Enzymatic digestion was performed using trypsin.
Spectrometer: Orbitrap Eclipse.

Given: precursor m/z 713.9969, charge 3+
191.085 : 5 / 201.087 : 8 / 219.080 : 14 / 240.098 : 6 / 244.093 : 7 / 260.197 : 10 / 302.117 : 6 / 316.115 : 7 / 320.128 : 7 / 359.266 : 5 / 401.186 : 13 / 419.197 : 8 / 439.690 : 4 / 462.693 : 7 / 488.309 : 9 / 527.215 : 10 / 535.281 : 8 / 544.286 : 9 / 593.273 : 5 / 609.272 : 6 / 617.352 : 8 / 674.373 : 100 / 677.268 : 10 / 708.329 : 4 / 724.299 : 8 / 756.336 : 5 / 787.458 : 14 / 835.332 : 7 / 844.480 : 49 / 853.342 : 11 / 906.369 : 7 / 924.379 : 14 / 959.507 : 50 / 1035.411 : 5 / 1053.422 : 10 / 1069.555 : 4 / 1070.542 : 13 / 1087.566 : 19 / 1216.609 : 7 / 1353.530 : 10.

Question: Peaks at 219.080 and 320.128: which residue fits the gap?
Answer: Gap of 101.048 observed, consistent with residue mass 101.048 for threonine (T).

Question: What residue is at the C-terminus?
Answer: K, that is, lysine.

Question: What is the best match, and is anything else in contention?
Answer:
  M[Oxidation]ATVW[Trp->Kynurenin]DEAEQDGIGEEVLK [high]

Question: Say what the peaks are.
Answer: 674.373 = y(6); 959.507 = y(9); 844.480 = y(8); 1087.566 = y(10); 924.379 = b(8); 787.458 = y(7); 219.080 = b(2); 1070.542 = y(10)-NH3; 401.186 = b(4)-H2O; 853.342 = b(7); 260.197 = y(2); 1053.422 = b(9); 1353.530 = b(12); 544.286 = y(10)++; 488.309 = y(4); 535.281 = y(10)-H2O++; 617.352 = y(5); 419.197 = b(4); 724.299 = b(6); 201.087 = int EA; 906.369 = b(8)-H2O; 835.332 = b(7)-H2O; 1216.609 = y(11); 316.115 = int DEA; 320.128 = b(3); 244.093 = int QD; 609.272 = b(5); 302.117 = b(3)-H2O; 359.266 = y(3); 1035.411 = b(9)-H2O; 191.085 = a(2); 708.329 = p-NH3+++; 1069.555 = y(10)-H2O

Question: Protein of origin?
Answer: 26S proteasome regulatory subunit 6A (PSMC3, P17980), residues 17 to 35.

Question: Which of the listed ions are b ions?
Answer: b2, b3, b4, b5, b6, b7, b8, b9 and b12.

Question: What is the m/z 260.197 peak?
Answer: m/z 260.197 is labelled y(2), which refers to the last 2 residues (LK), charge 1+.